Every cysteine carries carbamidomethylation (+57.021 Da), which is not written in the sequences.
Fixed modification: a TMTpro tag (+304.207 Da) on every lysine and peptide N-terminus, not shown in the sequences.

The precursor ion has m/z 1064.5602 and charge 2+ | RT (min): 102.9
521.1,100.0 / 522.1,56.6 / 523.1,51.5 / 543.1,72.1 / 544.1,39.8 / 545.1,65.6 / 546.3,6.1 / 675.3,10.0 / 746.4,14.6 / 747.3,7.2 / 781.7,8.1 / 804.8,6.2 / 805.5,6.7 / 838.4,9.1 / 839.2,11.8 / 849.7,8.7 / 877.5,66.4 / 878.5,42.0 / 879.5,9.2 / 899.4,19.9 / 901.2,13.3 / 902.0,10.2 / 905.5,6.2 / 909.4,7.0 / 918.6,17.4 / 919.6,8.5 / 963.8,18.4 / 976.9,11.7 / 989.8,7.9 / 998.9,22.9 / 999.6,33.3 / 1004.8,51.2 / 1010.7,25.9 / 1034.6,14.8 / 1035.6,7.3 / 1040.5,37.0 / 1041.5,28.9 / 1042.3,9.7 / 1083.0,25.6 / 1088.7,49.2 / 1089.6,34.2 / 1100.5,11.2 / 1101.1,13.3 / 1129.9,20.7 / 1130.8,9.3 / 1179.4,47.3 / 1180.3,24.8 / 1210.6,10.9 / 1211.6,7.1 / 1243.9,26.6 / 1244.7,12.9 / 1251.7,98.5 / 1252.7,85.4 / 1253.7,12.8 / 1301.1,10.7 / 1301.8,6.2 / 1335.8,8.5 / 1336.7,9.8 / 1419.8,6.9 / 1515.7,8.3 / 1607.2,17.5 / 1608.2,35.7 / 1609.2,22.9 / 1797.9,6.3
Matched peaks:
y8: 877.5
y9 +Y: 1040.5
y11 +GL: 1210.6
b5: 805.5
b6 +L: 918.6
b8 +GL: 1088.7
b9 +Y: 1251.7
b11 +PA: 1419.8
y8 isotope: 878.5
b6 isotope: 919.6
y9 isotope: 1041.5
b8 isotope: 1089.6
y11 isotope: 1211.6
b9 isotope: 1252.7
Peptide matches:
  LDSGQLGLYPAN[Deamidated]YVEAI | 70%

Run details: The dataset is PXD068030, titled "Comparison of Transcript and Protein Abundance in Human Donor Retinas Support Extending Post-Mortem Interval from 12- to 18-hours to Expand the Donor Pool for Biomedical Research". Organism of origin: Homo sapiens. Sample conditions: material: retina (macular punch inferior to fovea); mixed in multiplex: post-mortem interval 12 h and 18 h, 7 donors; fraction: high pH fraction 22% acetonitrile. The peptides come from proteins digested with trypsin. The spectra come from Orbitrap Eclipse, and fragmentation was by CID. Fragment masses are of low resolution, good to about 0.5 m/z.